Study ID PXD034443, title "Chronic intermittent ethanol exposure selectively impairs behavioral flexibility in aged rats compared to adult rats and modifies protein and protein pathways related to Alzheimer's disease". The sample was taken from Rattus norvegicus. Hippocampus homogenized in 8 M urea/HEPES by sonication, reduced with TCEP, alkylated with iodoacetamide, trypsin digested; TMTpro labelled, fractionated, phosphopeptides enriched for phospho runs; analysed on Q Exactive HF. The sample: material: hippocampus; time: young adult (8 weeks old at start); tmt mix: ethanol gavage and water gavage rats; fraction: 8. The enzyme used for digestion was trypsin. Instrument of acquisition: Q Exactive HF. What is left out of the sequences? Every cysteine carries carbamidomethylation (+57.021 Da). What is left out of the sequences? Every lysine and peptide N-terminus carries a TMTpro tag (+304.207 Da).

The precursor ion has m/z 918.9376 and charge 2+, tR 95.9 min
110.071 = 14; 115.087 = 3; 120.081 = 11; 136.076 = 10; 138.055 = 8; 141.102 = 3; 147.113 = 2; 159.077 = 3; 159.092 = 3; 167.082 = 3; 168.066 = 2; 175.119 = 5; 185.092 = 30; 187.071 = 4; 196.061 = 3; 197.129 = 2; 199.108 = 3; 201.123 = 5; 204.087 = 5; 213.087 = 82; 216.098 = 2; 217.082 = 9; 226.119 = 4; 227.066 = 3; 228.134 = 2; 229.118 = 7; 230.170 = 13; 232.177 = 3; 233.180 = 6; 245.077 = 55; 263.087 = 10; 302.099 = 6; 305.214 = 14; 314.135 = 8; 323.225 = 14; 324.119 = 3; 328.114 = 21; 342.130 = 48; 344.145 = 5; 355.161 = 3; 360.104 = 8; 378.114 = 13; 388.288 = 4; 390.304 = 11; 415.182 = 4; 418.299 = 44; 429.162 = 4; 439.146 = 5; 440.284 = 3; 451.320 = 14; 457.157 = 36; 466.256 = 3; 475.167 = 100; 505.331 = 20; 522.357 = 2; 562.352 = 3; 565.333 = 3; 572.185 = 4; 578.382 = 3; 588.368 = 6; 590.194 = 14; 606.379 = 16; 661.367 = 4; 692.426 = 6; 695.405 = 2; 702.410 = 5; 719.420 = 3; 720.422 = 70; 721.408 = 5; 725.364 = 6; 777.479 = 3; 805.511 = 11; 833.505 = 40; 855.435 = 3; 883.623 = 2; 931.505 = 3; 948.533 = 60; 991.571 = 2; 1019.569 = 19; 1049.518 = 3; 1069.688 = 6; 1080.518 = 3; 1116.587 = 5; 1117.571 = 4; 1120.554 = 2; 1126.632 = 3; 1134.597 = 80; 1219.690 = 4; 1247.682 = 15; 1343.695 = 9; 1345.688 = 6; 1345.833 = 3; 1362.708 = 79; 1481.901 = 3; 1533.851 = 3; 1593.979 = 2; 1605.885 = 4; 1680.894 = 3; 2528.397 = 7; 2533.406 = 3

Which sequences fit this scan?
LSTNIDADLDPDED, 99%

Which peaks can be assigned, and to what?
y4	475.167
internal-DP	213.087
b8	1134.597
b10	1362.708
b4	720.422
b6	948.533
y2-18	245.077
internal-PDE	342.130
b1	418.299
b5	833.505
y4-18	457.157
internal-DP-28	185.092
internal-DPD	328.114
b2	505.331
b7	1019.569
b3	606.379
b9	1247.682
cleaved tag	305.214
y5	590.194
y3	378.114
a5	805.511
a1	390.304
y2	263.087
y3-18	360.104
internal-ID	229.118
a4	692.426
b10-17	1345.688
b3-18	588.368
internal-DAD	302.099
b4-18	702.410
b8-18	1116.587
internal-ID-28	201.123
internal-DLD	344.145
y5-18	572.185
a9	1219.690
internal-IDAD	415.182
b8-17	1117.571
internal-DA	187.071
internal-PDE-18	324.119
a3	578.382
internal-DA-28	159.077
b6-17	931.505
internal-TN	216.098
internal-NI	228.134
a7	991.571

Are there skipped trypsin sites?
None present.

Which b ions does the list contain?
b1, b2, b3, b4, b5, b6, b7, b8, b9 and b10.

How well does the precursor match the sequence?
+0.5 ppm, based on a calculated m/z of 918.9371.